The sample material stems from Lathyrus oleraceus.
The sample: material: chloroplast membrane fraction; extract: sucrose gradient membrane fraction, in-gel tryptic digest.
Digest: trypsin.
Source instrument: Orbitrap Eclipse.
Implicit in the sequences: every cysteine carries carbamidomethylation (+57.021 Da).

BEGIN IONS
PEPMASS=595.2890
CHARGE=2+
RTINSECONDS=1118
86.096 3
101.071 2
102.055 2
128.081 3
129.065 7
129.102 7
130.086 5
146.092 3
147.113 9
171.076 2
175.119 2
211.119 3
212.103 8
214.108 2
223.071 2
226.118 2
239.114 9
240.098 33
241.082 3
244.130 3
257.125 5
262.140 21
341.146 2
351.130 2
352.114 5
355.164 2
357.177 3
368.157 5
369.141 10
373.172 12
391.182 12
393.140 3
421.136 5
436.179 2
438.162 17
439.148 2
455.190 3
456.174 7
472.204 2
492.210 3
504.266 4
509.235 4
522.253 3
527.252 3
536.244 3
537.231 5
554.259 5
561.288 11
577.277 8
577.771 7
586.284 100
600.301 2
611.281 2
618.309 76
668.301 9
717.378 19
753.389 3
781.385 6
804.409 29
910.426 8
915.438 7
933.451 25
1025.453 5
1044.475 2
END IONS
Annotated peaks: 147.11 [y1 +K], 262.14 [y2 +D], 391.18 [y3 +E], 504.27 [y4 +I], 561.29 [y5 +G], 618.31 [y6 +G], 717.38 [y7 +V], 804.41 [y8 +S], 933.45 [y9 +E], 257.13 [b2 +QQ], 129.10 [y1-H2O], 130.09 [y1-NH3], 244.13 [y2-H2O], 373.17 [y3-H2O], 600.30 [y6-H2O], 915.44 [y9-H2O], 1044.48 [y10-NH3], 522.25 [y10-H2O 2+], 239.11 [b2-H2O], 240.10 [b2-NH3], 368.16 [b3-H2O], 369.14 [b3-NH3], 455.19 [b4-H2O], 456.17 [b4-NH3], 554.26 [b5-H2O], 611.28 [b6-H2O], 668.30 [b7-H2O], 781.39 [b8-H2O], 910.43 [b9-H2O], 1025.45 [b10-H2O], 101.07 [a1], 586.28 [precursor-H2O 2+], 357.18 [int. GGIE], 86.10 [imm. L/I], 102.06 [imm. E]
Matches:
  QQESVGGIEDK (secure, 99%)
Modifications: none; Chemical formula: C48H80N14O21; Theoretical neutral mass: 1188.5622 Da; Error: +1.0 ppm; Taxon: Pisum sativum; Residues whose order the peaks leave open: none